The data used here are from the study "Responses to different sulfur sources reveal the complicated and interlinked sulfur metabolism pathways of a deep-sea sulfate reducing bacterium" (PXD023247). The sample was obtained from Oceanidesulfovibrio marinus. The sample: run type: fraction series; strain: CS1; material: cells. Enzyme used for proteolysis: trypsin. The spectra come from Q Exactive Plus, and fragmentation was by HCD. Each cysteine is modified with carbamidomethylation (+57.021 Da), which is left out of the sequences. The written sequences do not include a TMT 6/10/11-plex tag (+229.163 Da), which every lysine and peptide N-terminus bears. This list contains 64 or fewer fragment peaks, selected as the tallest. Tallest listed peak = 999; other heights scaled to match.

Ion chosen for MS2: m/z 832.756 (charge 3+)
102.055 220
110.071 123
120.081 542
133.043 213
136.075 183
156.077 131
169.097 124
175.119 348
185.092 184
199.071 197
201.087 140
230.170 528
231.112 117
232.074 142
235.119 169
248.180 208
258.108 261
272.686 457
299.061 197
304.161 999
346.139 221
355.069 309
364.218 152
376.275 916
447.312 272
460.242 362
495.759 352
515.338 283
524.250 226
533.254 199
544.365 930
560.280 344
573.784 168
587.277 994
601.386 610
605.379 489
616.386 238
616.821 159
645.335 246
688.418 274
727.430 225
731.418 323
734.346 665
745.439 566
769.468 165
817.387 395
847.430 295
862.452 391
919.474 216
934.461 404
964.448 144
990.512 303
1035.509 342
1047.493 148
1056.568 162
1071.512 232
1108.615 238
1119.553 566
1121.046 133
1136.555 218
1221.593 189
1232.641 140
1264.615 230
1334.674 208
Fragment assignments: 175.119 is y1, 304.161 is y2, 587.277 is y5, 734.346 is y6, 847.430 is y7, 934.461 is y8, 1035.509 is y9, 1136.555 is y10, 1264.615 is y12, 515.338 is b3, 616.386 is b4, 731.418 is b5, 862.452 is b6, 919.474 is b7, 990.512 is b8, 1119.553 is b9, 1232.641 is b10, 258.108 is GAE internal, 102.055 is imm E, 120.081 is imm F, 230.170 is cleaved tag
Proposed sequence: ATITN[+0.9840]MGAELGATTSLFPADER - 99%
Formula: C104[13C]4H175N26[15N]O38S; Share of listed intensity explained: 42%; Cleavages seen: 16 of 21; Precursor neutral mass: 2495.246 Da; Residues the ladder does not order: A1-I3, G11-A12, P18-D20